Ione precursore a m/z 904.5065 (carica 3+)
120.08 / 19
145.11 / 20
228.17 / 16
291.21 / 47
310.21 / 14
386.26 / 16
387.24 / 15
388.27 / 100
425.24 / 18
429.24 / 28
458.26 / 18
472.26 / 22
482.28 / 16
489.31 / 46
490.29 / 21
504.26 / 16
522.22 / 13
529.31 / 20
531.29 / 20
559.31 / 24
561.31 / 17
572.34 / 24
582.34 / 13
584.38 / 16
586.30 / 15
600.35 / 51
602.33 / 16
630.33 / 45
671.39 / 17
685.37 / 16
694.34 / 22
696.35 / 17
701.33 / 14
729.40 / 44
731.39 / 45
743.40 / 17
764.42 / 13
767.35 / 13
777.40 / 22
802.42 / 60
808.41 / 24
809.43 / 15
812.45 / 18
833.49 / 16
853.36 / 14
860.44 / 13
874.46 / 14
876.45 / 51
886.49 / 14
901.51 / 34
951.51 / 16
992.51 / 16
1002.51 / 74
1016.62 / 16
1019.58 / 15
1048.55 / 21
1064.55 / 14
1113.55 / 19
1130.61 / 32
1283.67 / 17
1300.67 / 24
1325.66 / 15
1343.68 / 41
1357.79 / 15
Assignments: y1 (291.21) | y2 (388.27) | b5 (630.33) | b6 (729.40) | b7 (860.44) | y11-H2O(2+) (600.35) | internal PVI (310.21) | internal PVID (425.24) | immonium F (120.08) | intact tag (145.11)
Sequence: (+144.10)-GPPYAVMPVIDPIIAGTGFSPVPK(+144.10)
Estimated confidence: high, 85%
Other candidates: another sequence or form (very low, 15%)
Modified residues: an iTRAQ 4-plex tag on the N-terminus and an iTRAQ 4-plex tag on K24
Chemical formula: C123[13C]6H203N27[15N]2O32S
Calculated mass: 2710.5012 Da
Mass error: -1.3 ppm
Explained intensity: 24%
Backbone bonds with an ion: 5 of 23

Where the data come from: The sample was sourced from Acidithiobacillus ferrooxidans ATCC 53993. The study asks how the biomining acidophile Acidithiobacillus ferrooxidans ATCC 53993 copes with high cadmium concentrations. Cells grown without cadmium, cells adapted to 100 mM CdSO4 and cells given a 60 min shock in 75 mM CdSO4 were compared by iTRAQ 4-plex quantitative proteomics. The three labelled samples were pooled into one mix, which was injected three times as technical replicates. Experimental condition: strain: ATCC 53993; material: cells; itraq mix: control (114), adapted to 100 mM CdSO4 (115), 60 min shock in 75 mM CdSO4 (116). Enzyme used for proteolysis: trypsin. Instrument for these spectra: TripleTOF 5600.